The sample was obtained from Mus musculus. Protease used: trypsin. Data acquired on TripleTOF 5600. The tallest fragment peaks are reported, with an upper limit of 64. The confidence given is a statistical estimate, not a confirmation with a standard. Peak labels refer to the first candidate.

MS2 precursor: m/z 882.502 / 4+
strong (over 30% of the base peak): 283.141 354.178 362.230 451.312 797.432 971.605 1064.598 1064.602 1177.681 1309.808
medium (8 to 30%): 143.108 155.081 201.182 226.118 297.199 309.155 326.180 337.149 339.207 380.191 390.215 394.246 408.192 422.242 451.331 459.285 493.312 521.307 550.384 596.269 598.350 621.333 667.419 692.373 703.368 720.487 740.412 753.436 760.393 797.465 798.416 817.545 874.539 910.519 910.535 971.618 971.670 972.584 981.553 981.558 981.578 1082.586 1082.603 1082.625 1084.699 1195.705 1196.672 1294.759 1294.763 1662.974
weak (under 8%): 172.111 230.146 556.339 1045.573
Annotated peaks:
* 451.312 = y1
* 550.384 = y2
* 720.487 = y4
* 817.545 = y5
* 971.618 = y7
* 1084.699 = y8
* 1309.808 = y11
* 1662.974 = y15
* 362.230 = b1
* 459.285 = b2
* 556.339 = b3
* 740.412 = b5
* 797.432 = b6
* 910.535 = b7
* 981.558 = b8
* 1082.625 = b9
* 1195.705 = b10
* 1294.763 = b11
* 1064.602 = b9-H2O
* 1177.681 = b10-H2O
* 226.118 = int. GAP
* 283.141 = int. PGQ
* 309.155 = int. PGPG
* 354.178 = int. APGQ
* 521.307 = int. PGPGLV
Likeliest peptide: [+304.2054]-GPPPSGIATLVSGIAGGGAPGQAPGALPGPGLVK[+304.2054] - 0.99
PTMs: an iTRAQ 8-plex tag on the N-terminus and an iTRAQ 8-plex tag on K34; Chemical formula: C145[13C]14H264N42[15N]2O45; Matched intensity: 49%; Backbone bonds with an ion: 18 of 33; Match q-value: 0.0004; Source protein: Dynactin subunit 1 (Dctn1, E9Q586); Protein positions: 1013-1046; Organism: Mus musculus; Order not fixed by the main ion series: P4-S5, S12-A19, P20-A23, P24-A26, P28-G29, G31-L32